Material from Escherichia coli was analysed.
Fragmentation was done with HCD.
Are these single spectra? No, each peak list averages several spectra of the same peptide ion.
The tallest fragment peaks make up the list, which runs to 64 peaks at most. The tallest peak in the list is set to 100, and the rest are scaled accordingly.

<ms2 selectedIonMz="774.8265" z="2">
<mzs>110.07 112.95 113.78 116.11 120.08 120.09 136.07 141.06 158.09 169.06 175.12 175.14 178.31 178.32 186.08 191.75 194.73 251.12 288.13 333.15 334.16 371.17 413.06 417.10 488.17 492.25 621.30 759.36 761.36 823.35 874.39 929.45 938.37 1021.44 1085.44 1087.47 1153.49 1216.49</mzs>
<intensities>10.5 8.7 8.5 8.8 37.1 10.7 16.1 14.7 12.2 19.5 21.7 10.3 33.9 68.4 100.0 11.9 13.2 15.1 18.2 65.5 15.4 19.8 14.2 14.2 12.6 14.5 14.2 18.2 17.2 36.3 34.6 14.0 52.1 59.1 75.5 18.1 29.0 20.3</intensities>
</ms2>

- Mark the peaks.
  120.08  immonium F
158.09  a2
169.06  b2-NH3
175.12  y1
186.08  b2
333.15  b3
334.16  b3 iso1
492.25  y4
621.30  y5
759.36  y7-CH4SO
823.35  y7
874.39  y8-CH4SO
938.37  y8
1021.44  y9-CH4SO
1085.44  y9
1216.49  y10

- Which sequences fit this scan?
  {"ANFMFDSDEAM[+15.9949]VR": "99%"}

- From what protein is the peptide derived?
  Chaperone protein ClpB (clpB, P63284), residues 619 to 631.

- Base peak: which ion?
  You are looking at b2 at m/z 186.08, which corresponds to the first 2 residues (AN), charge 1+.

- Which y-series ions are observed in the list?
  y1, y4, y5, y7, y8, y9 and y10.